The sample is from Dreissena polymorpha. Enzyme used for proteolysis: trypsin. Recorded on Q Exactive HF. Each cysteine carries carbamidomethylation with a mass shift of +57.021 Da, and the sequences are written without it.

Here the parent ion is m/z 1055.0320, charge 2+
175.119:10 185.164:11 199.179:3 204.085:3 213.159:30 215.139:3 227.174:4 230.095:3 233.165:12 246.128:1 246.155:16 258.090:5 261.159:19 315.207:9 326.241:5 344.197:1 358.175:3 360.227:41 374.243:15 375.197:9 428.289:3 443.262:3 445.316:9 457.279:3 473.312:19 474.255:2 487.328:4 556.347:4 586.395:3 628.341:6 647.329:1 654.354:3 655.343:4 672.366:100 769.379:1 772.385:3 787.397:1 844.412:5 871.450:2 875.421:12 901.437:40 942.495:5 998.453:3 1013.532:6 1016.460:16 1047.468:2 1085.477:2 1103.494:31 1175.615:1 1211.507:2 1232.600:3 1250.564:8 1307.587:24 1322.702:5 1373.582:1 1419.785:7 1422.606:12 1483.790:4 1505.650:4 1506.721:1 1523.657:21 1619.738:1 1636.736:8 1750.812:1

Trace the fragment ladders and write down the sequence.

A precursor at m/z 1055.0320 with charge 2+ means a neutral mass of 2108.049 Da.

y ladder, starting at 19.018 for water plus a proton, read from the C-terminus:
y1 175.119: +156.101 = R
y2 246.155: +71.036 = A
y3 375.197: +129.042 = E
y ion 672.366: +297.169 = a gap that this step does not resolve
y ion 787.397: +115.031 = D
y ion 844.412: +57.015 = G
y ion 901.437: +57.025 = G
y ion 1016.460: +115.023 = possibly D
y ion 1103.494: +87.034 = S
y ion 1250.564: +147.070 = F
y ion 1307.587: +57.023 = G
y ion 1422.606: +115.019 = D
y ion 1523.657: +101.051 = T
y ion 1636.736: +113.079 = L/I
Remaining mass between the last y ion and MH+: 472.32 = a gap that this step does not resolve

b ladder, starting at 1.007 for a proton, read from the N-terminus:
b2 213.159: +212.152 = perhaps L/I + V (order unknown)
b3 360.227: +147.068 = F
b4 473.312: +113.085 = L/I
b5 586.395: +113.083 = L/I

What the steps support is (212.152 Da)FLLTDGFS(115.023 Da)GGD(297.169 Da)EAR; they leave the rest open. Each L may be isoleucine.

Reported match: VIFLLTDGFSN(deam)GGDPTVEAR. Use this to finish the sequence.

212.152: VI, 212.152 by calculation
115.023: N(deam), 115.027 by calculation
297.169: PTV, 297.169 by calculation
The peptide's calculated mass is 2108.043 Da.

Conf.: secure
Matched peaks:
ion	m/z
y6	672.366
b3	360.227
y9	901.437
y11	1103.494
b2	213.159
y13	1307.587
y15	1523.657
internal IF	261.159
b4	473.312
y10	1016.460
y2	246.155
internal IFL	374.243
y17++	875.421
y14	1422.606
internal IF-CO	233.165
a2	185.164
y1	175.119
a4	445.316
y3	375.197
y16	1636.736
y12	1250.564
y8	844.412
internal IFLL	487.328
y15-H2O	1505.650
internal LL	227.174
y6-NH3	655.343
y6-H2O	654.354
y10-H2O	998.453
internal LL-CO	199.179
internal LT	215.139
b5	586.395
y3-NH3	358.175
y11-H2O	1085.477
y7-H2O	769.379
y7	787.397